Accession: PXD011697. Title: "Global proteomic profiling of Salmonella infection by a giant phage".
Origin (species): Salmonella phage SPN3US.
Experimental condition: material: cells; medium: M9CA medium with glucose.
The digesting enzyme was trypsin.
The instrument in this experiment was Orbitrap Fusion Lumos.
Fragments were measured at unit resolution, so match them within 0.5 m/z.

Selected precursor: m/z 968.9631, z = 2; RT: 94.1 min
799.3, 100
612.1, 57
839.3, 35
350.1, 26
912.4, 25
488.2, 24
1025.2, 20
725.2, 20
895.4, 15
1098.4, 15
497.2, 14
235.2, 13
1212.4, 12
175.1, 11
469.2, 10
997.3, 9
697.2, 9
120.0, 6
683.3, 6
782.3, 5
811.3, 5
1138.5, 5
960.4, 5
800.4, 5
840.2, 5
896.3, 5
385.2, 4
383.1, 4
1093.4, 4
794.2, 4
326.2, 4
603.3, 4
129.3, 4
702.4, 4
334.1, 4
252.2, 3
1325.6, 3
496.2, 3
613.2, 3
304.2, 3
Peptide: VDFADMFTDPDGIQPLR, probability 90%
Monoisotopic mass: 1935.9037 Da
Error: +4.1 ppm
Share of listed intensity explained: 14%
Cleavages seen: 4 of 16
Measured neutral mass: 1935.912 Da
Matched peaks: 120.0 is imm F, 175.1 is y1+, 334.1 is a3+, 385.2 is y3+, 496.2 is y4-NH3+, 497.2 is y9-H2O++ or y9-NH3++, 683.3 is y6+, 895.4 is y8+, 896.3 is y8+ 13C, 1093.4 is y10-H2O+